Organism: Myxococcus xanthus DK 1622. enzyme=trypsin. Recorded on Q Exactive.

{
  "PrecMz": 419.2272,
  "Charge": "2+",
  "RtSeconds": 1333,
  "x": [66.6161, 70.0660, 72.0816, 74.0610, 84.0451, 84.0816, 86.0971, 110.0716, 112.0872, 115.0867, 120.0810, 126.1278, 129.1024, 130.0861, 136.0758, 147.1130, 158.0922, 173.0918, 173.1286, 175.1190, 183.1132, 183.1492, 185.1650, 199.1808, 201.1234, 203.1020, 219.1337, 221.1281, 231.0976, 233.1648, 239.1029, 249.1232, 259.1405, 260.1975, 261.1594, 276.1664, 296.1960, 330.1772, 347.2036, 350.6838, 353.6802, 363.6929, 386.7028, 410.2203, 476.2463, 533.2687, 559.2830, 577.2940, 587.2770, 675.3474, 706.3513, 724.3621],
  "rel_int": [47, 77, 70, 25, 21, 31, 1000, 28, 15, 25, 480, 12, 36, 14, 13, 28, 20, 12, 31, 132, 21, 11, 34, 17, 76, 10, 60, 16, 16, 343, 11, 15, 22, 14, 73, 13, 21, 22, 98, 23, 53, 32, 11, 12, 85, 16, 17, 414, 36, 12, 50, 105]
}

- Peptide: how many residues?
  Peptide length = 7 residues.

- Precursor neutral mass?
  It comes to 836.440 Da, via (m/z − 1.00728) × 2.

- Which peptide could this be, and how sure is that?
  1. LFTEATR | confident

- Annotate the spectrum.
  86.10,immonium L/I
120.08,immonium F
577.29,y5
233.16,a2
175.12,y1
724.36,y6
347.20,y3
476.25,y4
261.16,b2
353.68,y6-18^2
706.35,y6-18
74.06,immonium T
259.14,y2-17
330.18,y3-17
84.05,immonium E-18
158.09,y1-17
559.28,y5-18
231.10,int. TE
221.13,int. FT-28
112.09,immonium R-17
249.12,int. FT
276.17,y2
410.22,parent-18^2
173.09,int. AT
203.10,int. TE-28

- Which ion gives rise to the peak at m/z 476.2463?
  The peak at m/z 476.2463 comes from y4, that is, the last 4 residues (EATR), charge 1+.

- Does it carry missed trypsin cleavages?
  None were missed.

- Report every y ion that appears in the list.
  y1, y2, y3, y4, y5 and y6.